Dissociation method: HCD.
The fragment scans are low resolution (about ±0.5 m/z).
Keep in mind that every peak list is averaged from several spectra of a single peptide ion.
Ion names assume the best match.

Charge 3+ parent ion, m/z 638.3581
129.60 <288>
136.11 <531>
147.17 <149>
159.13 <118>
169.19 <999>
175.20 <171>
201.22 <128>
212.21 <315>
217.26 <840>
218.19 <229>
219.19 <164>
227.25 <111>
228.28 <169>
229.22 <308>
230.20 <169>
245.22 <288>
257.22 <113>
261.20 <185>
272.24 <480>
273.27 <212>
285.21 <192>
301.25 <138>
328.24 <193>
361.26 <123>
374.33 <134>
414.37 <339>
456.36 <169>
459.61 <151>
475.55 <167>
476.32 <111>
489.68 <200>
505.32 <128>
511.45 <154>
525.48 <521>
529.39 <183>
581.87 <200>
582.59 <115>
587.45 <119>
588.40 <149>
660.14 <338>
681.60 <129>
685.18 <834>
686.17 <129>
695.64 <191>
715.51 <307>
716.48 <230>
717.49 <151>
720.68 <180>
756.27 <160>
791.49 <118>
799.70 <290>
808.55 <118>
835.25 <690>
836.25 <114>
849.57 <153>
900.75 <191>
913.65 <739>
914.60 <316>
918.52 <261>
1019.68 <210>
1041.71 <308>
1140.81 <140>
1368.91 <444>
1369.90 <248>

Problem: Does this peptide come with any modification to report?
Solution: Modifications to report: none.

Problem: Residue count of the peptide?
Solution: Residues: 19.

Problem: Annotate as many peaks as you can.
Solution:
y(1) +K 147.17
y(3) +GG 261.20
y(4) +L 374.33
y(9) 913.65
y(10) +K 1041.71
y(11) +V 1140.81
y(13) +PM 1368.91
y(13)^2 685.18
y(14)^2 +A 720.68
y(15)^2 +A 756.27
y(16)^2 +S 799.70
y(17)^2 +A 835.25
y(18)^2 +M 900.75
b(2) +IM 245.22
b(2)-18 227.25
b(5)-18 456.36
a(2) 217.26
y(9) 13C 914.60
y(13) 13C 1369.90

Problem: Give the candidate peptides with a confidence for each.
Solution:
- IMASAAPMVKPVTLELGGK, probability 99%

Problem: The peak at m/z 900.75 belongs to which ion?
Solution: The peak at m/z 900.75 is the ion y(18)^2, which here means the last 18 residues (MASAAPMVKPVTLELGGK), charge 2+.

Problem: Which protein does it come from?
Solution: Aminoaldehyde dehydrogenase 1a (AMADH1A, C0P9J6), residues 248 to 266.